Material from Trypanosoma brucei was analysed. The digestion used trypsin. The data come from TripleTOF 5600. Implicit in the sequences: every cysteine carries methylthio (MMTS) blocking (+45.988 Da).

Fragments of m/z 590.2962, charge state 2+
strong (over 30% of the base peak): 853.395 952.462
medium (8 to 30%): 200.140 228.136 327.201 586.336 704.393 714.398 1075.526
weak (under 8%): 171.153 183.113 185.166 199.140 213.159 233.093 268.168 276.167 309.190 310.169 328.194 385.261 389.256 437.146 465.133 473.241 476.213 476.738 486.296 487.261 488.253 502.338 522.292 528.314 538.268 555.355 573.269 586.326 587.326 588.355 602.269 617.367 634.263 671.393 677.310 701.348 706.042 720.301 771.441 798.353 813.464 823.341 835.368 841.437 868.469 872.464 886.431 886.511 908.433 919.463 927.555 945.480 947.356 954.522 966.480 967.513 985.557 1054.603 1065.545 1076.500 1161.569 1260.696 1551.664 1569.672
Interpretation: NLVCSDLITR
Probability: 99%
Runners-up: nothing close
Precursor mass error: -0.8 ppm; Share of listed intensity explained: 66%; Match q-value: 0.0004; Protein: Probable eukaryotic initiation factor 4A (Tb10.70.3290, Q38BK1); Residues: 322-331; Protein's organism: Trypanosoma brucei; Measured neutral mass: 1178.578 Da
Assignments:
internal LV-CO 185.166
a2 200.140
internal LV 213.159
b2 228.136
y2 276.167
y5^2+ 309.190
b3 327.201
y3 389.256
b4 476.213
y8^2+ 476.738
y4 502.338
y5 617.367
y6 704.393
y7-H2O 835.368
y7 853.395
b8-H2O 886.431
y8 952.462
y9 1065.545